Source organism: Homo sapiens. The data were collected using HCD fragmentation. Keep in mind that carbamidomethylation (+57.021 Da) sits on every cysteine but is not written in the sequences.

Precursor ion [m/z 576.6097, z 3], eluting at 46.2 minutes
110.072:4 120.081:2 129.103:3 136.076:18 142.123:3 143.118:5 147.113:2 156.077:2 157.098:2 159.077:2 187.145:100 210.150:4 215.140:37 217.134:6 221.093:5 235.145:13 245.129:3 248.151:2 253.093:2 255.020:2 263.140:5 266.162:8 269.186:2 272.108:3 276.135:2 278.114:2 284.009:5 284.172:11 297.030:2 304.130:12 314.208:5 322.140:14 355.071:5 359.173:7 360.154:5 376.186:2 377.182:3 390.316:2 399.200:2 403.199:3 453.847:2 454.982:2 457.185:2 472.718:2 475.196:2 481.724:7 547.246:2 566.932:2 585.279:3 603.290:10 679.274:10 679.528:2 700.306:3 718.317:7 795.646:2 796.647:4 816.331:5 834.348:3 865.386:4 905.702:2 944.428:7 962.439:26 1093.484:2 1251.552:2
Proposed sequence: TLVYGTMPFDGFDHK (prob. 0.99)
Formula: C80H114N18O23S; Calculated monoisotopic mass: 1726.8025 Da; Bonds covered: 11 of 14; Source protein: NUAK family SNF1-like kinase 1 (NUAK1, O60285); Residues: 245-259
Identified fragments: y1 +K 147.113; y2 +H 284.172; y3 +D 399.200; y5 +GF 603.290; y6 +D 718.317; y7 +F 865.386; y8 +P 962.439; y8^2 481.724; y9 +M 1093.484; y9^2 547.246; y11 +GT 1251.552; b2 +TL 215.140; b3 +V 314.208; y1-H2O 129.103; y2-H2O 266.162; y5-H2O 585.279; y6-H2O 700.306; y8-H2O 944.428; y8-H2O^2 472.718; a2 187.145; int(GT) 159.077; int(PF-CO) 217.134; int(YG) 221.093; int(VY-CO) 235.145; int(PF) 245.129; int(DH) 253.093; int(VY) 263.140; int(YGT-H2O) 304.130; int(YGT) 322.140; int(PFD) 360.154; int(GFDH) 457.185; int(PFDGFD) 679.274; immonium H 110.072; immonium F 120.081; immonium Y 136.076